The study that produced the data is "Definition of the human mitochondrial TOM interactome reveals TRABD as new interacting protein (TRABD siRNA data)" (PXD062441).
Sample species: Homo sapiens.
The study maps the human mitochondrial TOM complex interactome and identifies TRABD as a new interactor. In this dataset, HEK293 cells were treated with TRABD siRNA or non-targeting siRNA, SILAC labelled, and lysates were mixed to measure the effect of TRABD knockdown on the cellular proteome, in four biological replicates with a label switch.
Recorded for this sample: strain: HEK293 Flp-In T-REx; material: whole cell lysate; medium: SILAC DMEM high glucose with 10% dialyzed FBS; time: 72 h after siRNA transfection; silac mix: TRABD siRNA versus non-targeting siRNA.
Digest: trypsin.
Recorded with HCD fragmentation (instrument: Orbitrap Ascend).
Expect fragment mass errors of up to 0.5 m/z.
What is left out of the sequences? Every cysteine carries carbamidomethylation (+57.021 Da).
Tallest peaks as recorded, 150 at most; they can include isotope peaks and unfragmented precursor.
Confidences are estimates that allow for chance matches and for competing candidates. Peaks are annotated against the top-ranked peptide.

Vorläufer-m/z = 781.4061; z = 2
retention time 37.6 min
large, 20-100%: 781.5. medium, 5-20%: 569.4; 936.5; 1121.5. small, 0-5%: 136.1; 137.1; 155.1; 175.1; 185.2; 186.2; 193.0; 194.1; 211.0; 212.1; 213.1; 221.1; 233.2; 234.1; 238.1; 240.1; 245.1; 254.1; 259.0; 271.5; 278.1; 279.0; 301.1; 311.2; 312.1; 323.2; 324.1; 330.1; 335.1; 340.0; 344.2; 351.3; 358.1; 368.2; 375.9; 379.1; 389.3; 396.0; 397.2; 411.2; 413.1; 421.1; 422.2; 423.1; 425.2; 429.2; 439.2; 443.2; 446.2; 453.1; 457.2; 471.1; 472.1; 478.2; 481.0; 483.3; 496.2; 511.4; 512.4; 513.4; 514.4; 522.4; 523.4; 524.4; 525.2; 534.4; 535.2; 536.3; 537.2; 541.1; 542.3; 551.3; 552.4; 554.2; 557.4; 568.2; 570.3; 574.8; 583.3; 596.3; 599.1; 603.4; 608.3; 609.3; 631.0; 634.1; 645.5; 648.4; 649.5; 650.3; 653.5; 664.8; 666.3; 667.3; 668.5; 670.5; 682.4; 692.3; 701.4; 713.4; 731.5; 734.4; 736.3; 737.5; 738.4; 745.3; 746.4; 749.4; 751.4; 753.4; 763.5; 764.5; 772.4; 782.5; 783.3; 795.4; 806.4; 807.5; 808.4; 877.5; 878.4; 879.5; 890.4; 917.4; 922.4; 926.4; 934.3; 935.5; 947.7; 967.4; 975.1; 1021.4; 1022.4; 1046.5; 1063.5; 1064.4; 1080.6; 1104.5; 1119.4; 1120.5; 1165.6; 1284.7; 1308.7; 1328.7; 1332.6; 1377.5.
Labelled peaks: 155.1 y1, 254.1 y2, 1165.6 y10, 1328.7 y11, 234.1 b2, 397.2 b3, 609.3 b5, 967.4 b8, 1080.6 b9, 1308.7 b11, 379.1 b3-H2O, 1063.5 b9-NH3, 772.4 precursor-H2O(2+), 136.1 immonium Y, 1064.4 b9-NH3+i
Best candidate: K(+8)PYPDDENLVEVK(+8)
Estimated confidence: 98%
PTMs: a heavy SILAC label on K1 and a heavy SILAC label on K13; Error: -1.9 ppm; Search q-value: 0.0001; Stretches of unproven order: K1-P2, P4-D5, D6-N8, V10-E11